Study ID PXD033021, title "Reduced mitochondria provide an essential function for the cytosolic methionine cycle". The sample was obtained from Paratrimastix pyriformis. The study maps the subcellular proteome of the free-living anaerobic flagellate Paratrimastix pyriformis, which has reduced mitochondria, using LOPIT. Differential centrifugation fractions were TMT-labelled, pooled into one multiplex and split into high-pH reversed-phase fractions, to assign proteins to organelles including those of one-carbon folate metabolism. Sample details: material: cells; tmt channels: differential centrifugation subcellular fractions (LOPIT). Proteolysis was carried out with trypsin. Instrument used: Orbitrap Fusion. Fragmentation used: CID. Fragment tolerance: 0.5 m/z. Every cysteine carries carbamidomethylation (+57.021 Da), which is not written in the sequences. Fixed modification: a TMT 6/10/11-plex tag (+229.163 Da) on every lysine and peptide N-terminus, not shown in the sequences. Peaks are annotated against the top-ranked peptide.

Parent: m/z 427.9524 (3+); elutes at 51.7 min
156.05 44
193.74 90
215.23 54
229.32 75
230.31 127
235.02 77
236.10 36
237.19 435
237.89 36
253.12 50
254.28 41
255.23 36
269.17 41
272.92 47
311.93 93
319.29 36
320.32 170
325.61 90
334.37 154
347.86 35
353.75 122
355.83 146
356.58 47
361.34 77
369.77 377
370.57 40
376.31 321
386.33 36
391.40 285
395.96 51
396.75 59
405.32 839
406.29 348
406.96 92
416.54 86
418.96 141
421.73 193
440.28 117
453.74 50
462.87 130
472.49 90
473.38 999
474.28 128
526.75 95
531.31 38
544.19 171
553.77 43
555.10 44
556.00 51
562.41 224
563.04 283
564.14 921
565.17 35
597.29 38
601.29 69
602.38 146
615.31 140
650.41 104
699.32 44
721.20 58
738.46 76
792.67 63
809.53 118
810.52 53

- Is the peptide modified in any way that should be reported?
  No modification to report.

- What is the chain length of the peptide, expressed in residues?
  It has 8 residues.

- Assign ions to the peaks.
  y2 473.38
b6 2+ 405.32
y2 2+ 237.19
b5 2+ 369.77
y1 376.31
b4 2+ 334.37
y4 615.31
y2 isotope 474.28
b6 809.53
b4-NH3 650.41
b1 2+ 193.74
b5 738.46
b6 isotope 810.52
b1 386.33

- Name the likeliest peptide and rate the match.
  1. RAPLAAPK (confidence 0.99)

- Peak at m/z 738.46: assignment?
  At m/z 738.46: b5, corresponding to the first 5 residues (RAPLA), charge 1+.